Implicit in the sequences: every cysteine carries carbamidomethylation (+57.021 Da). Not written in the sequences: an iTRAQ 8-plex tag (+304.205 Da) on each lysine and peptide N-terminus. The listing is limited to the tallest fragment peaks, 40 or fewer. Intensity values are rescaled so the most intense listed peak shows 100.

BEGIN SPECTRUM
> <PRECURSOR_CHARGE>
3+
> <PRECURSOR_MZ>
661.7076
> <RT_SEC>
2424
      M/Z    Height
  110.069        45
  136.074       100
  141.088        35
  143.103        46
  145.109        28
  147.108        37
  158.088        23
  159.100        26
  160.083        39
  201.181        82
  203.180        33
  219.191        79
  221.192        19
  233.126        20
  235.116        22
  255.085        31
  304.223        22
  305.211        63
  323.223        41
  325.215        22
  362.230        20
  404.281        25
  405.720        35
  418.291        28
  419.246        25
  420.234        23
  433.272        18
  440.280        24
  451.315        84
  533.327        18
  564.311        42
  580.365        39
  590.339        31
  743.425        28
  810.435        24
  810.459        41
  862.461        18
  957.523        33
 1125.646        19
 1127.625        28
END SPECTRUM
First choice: RFSDFLGLYEK (confident, 99%)
PTMs: only the fixed ones
Molecular formula: C79[13C]14H143N21[15N]2O24
Calculated mass: 1982.1087 Da
Share of listed intensity explained: 34%
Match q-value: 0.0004
Organism: Mus musculus
Order not fixed by the main ion series: R1-D4, L6-G7
Annotated peaks: 136.074 Y immonium, 305.211 tag ion, 405.720 b4++, 451.315 y1, 564.311 b7++, 580.365 y2, 743.425 y3, 810.435 b4, 957.523 b5, 1127.625 b7

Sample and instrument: The sample was prepared from Mus musculus. The enzyme used for digestion was trypsin. The instrument used was TripleTOF 5600.